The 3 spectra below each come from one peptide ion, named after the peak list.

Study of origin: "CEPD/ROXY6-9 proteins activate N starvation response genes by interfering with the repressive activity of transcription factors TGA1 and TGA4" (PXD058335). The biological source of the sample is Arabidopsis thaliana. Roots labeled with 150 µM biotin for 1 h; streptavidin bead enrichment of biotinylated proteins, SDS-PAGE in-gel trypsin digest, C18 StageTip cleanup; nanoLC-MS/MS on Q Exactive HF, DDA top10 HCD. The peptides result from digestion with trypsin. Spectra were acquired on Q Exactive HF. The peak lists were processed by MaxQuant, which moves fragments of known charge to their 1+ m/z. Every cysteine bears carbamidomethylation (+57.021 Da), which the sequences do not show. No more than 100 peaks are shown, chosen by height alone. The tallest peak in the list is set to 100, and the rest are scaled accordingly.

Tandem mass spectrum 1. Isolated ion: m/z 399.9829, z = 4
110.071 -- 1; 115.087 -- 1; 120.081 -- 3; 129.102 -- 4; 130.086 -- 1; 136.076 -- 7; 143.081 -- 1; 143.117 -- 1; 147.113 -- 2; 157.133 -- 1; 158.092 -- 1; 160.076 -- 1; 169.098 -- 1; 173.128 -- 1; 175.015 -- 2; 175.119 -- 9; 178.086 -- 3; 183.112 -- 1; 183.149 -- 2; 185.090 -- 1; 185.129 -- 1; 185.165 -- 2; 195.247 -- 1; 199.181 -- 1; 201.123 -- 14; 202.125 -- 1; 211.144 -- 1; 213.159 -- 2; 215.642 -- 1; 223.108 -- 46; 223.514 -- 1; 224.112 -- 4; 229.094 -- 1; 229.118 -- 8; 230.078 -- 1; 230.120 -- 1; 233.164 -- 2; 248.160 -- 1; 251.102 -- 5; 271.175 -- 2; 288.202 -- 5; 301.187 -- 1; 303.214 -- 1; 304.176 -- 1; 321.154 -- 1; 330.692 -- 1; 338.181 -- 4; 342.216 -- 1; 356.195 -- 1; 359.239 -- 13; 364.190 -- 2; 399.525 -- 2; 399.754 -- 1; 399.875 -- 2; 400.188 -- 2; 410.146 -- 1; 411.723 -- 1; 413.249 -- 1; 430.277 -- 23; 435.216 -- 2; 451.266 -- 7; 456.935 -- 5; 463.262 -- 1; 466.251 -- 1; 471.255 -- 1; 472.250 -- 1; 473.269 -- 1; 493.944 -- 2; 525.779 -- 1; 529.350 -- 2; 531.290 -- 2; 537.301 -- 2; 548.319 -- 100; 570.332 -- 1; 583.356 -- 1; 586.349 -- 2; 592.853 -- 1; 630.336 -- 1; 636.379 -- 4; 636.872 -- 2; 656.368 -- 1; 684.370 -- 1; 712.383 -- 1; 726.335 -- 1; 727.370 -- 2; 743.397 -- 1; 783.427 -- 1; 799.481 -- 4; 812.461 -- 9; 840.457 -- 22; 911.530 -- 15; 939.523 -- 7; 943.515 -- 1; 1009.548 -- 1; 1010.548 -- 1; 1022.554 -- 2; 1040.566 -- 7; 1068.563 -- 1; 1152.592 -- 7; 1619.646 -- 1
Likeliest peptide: VEPSKREELVAAIR
ID confidence: very strong
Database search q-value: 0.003
Order not fixed by the main ion series: V1-E2, K5-L9
Peak assignments: 158.092 -> y1-NH3, 175.119 -> y1, 201.123 -> a2, 202.125 -> a2 13C, 215.642 -> y4++, 229.118 -> b2, 230.120 -> b2 13C, 271.175 -> y2-NH3, 288.202 -> y2, 342.216 -> y3-NH3, 359.239 -> y3, 413.249 -> y4-NH3, 430.277 -> y4, 456.935 -> y12+++, 525.779 -> b9-H2O++, 529.350 -> y5, 592.853 -> y10++, 636.379 -> y11++, 727.370 -> internal PSKREE, 1040.566 -> a9, 1068.563 -> b9

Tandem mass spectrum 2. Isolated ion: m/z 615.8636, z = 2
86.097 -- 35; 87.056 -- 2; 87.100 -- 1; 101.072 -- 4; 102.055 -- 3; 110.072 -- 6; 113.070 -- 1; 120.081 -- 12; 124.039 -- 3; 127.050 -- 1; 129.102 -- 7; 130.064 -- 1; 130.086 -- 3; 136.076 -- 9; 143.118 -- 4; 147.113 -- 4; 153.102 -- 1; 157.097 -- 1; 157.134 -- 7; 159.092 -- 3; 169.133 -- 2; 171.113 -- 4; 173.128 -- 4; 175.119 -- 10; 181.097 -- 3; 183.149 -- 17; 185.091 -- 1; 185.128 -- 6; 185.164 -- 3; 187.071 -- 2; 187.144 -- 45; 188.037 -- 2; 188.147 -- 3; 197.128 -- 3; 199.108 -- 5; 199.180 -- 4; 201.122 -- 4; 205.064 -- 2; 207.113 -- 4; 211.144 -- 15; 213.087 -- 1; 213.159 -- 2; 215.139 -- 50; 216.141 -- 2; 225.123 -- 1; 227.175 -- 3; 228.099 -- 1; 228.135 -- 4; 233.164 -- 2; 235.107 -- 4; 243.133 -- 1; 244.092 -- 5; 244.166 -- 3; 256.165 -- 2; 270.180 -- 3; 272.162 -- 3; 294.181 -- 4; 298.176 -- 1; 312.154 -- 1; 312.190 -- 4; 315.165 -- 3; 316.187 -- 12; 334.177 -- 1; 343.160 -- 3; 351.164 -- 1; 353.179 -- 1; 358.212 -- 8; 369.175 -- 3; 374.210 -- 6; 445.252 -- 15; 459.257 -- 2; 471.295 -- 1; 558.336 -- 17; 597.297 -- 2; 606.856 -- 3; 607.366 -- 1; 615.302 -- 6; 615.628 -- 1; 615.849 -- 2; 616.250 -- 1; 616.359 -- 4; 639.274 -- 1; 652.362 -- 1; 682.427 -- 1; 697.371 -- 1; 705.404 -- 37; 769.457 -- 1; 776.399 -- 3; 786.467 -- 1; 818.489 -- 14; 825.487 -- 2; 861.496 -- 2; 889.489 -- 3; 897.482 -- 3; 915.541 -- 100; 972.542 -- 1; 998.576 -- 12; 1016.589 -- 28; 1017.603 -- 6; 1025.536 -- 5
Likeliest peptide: TLTPLFIAAQR
ID confidence: very strong
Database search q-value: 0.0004
Order not fixed by the main ion series: T1-L2, A9-Q10
Peak assignments: 86.097 -> L/I immonium, 87.100 -> L/I immonium 13C, 101.072 -> Q immonium, 120.081 -> F immonium, 157.134 -> internal IA-CO, 171.113 -> internal TP-CO, 175.119 -> y1, 181.097 -> internal TP-H2O, 183.149 -> internal PL-CO, 185.128 -> internal IA, 187.144 -> a2, 188.147 -> a2 13C, 197.128 -> b2-H2O, 199.108 -> internal TP, 211.144 -> internal PL, 215.139 -> b2, 216.141 -> b2 13C, 256.165 -> internal IAA, 294.181 -> internal LTP-H2O, 298.176 -> b3-H2O, 312.190 -> internal LTP, 316.187 -> b3, 358.212 -> internal PLF, 374.210 -> y3, 445.252 -> y4, 459.257 -> internal TPLF, 471.295 -> internal PLFI, 558.336 -> y5, 606.856 -> precursor-H2O++, 705.404 -> y6, 818.489 -> y7, 915.541 -> y8, 998.576 -> y9-H2O, 1016.589 -> y9

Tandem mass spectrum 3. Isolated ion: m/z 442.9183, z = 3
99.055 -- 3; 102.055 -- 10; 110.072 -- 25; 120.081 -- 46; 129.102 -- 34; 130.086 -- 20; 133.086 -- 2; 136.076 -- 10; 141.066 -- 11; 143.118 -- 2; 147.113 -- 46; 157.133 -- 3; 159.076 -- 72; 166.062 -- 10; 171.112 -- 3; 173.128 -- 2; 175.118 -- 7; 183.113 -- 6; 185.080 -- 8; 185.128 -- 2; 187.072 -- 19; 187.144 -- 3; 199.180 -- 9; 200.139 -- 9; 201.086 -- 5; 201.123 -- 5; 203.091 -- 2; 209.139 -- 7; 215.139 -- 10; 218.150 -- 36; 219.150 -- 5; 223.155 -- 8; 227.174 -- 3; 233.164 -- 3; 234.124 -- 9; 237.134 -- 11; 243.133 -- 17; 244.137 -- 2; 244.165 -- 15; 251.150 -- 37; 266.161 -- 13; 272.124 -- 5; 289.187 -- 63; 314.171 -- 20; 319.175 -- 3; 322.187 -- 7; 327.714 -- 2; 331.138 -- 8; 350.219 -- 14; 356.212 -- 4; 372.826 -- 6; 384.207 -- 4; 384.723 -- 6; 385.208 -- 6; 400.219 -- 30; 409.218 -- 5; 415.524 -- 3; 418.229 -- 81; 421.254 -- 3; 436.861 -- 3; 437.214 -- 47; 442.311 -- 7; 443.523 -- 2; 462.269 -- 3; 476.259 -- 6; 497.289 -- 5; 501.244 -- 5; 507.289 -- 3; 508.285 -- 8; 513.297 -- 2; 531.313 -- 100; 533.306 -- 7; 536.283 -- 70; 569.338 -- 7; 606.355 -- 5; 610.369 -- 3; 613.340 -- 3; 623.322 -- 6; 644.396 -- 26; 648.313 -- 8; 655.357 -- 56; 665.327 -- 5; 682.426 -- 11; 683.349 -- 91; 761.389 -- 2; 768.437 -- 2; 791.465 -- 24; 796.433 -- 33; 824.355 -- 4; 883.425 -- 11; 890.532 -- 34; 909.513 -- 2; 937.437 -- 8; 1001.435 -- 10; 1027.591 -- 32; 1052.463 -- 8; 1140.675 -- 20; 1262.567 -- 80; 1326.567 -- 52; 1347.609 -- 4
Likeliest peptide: DALHVFILEAAK
ID confidence: very strong
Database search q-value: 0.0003
Order not fixed by the main ion series: none
Peak assignments: 102.055 -> E immonium, 110.072 -> H immonium, 120.081 -> F immonium, 129.102 -> y1-H2O, 130.086 -> y1-NH3, 147.113 -> y1, 157.133 -> internal AL-CO, 159.076 -> a2, 185.128 -> internal AL, 187.072 -> b2, 199.180 -> internal IL-CO, 200.139 -> y2-H2O, 201.086 -> internal EA, 201.123 -> y2-NH3, 209.139 -> internal HV-CO, 215.139 -> internal LE-CO, 218.150 -> y2, 223.155 -> internal LH-CO, 227.174 -> internal IL, 237.134 -> internal HV, 243.133 -> internal LE, 244.137 -> internal LE 13C, 251.150 -> internal LH, 266.161 -> y5++, 272.124 -> internal EAA, 289.187 -> y3, 314.171 -> internal LEA, 322.187 -> internal ALH, 350.219 -> internal LHV, 385.208 -> internal LEAA, 400.219 -> y4-H2O, 409.218 -> a4, 418.229 -> y4, 421.254 -> internal ALHV, 437.214 -> b4, 497.289 -> internal LHVF, 508.285 -> a5, 513.297 -> y5-H2O, 531.313 -> y5, 536.283 -> b5, 606.355 -> y11++, 644.396 -> y6, 655.357 -> a6, 683.349 -> b6, 768.437 -> a7, 791.465 -> y7, 796.433 -> b7, 890.532 -> y8, 909.513 -> b8, 1027.591 -> y9, 1140.675 -> y10